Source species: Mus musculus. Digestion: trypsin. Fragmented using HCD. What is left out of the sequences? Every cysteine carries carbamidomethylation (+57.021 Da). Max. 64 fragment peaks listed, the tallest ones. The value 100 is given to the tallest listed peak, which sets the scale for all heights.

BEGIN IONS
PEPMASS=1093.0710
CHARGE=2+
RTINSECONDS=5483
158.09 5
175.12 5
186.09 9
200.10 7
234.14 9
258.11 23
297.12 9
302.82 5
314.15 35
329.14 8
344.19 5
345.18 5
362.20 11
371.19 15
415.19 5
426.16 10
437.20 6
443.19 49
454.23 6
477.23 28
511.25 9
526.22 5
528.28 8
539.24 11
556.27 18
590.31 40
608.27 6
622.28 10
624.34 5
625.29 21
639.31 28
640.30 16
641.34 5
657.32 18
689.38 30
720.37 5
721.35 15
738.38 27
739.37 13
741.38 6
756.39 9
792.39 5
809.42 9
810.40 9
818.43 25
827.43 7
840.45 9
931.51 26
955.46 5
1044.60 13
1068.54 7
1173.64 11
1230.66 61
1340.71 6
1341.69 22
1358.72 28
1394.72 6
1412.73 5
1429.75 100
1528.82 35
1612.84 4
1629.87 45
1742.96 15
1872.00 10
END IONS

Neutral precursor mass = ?
In daltons, 2184.127, from (m/z − 1.00728) × 2.

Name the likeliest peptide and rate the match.
* NAQELTVAQGEILEVLDQSK	99%

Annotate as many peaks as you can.
158.09 = a2+; 186.09 = b2+; 200.10 = internal AQ; 234.14 = y2+; 258.11 = internal QE; 297.12 = b3-NH3+; 314.15 = b3+; 329.14 = internal AQE; 344.19 = y3-H2O+; 345.18 = y3-NH3+; 362.20 = y3+; 371.19 = internal QEL; 415.19 = a4+; 426.16 = b4-NH3+; 443.19 = b4+; 477.23 = y4+; 528.28 = a5+; 539.24 = b5-NH3+; 556.27 = b5+; 590.31 = y5+; 639.31 = b6-H2O+; 640.30 = b6-NH3+; 657.32 = b6+; 689.38 = y6+; 738.38 = b7-H2O+; 756.39 = b7+; 809.42 = b8-H2O+; 810.40 = b8-NH3+; 818.43 = y7+; 827.43 = b8+; 931.51 = y8+; 1044.60 = y9+; 1173.64 = y10+; 1230.66 = y11+; 1340.71 = y12-H2O+; 1341.69 = y12-NH3+; 1358.72 = y12+; 1412.73 = y13-NH3+; 1429.75 = y13+; 1528.82 = y14+; 1612.84 = y15-NH3+; 1629.87 = y15+; 1742.96 = y16+; 1872.00 = y17+

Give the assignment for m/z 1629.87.
m/z 1629.87 is labelled y15+, which refers to the last 15 residues (TVAQGEILEVLDQSK), charge 1+.

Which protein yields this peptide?
Epidermal growth factor receptor kinase substrate 8-like protein 3 (Eps8l3, Q91WL0), residues 472 to 491.

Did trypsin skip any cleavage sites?
There are none.